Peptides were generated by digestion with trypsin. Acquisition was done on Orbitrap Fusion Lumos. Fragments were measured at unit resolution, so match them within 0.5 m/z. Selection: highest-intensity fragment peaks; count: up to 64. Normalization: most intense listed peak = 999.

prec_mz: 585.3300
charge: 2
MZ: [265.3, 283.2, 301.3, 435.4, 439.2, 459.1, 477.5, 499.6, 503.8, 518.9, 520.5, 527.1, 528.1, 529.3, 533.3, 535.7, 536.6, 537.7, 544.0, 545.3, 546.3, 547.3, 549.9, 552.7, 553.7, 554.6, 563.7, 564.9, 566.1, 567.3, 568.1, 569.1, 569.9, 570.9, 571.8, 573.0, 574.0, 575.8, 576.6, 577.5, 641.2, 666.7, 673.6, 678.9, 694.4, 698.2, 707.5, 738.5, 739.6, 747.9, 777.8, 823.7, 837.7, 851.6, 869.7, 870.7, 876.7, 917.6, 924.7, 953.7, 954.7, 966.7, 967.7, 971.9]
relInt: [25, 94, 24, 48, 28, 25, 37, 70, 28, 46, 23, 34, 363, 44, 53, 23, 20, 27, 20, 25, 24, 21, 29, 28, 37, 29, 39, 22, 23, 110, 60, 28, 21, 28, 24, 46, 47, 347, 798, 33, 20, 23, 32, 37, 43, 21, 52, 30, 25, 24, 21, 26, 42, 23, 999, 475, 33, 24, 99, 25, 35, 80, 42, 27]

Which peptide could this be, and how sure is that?
DGKPVQLVEGK - 0.99

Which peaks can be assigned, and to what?
283.2 -> b3-H2O | 301.3 -> b3 | 528.1 -> y10²⁺ | 576.6 -> precursor-H2O²⁺ | 673.6 -> y6 | 738.5 -> b7 | 837.7 -> b8 | 851.6 -> y8-H2O | 869.7 -> y8 | 870.7 -> y8 M+1 | 966.7 -> b9 | 967.7 -> b9 M+1

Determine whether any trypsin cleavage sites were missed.
Zero.

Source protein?
Pyruvate kinase (SELMODRAFT_139314, D8QPS6), residues 98 to 108; the same sequence is also encoded elsewhere (other genes: 1).

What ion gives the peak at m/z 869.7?
m/z 869.7 is y8: the last 8 residues (PVQLVEGK), charge 1+.

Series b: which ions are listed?
b3, b7, b8 and b9.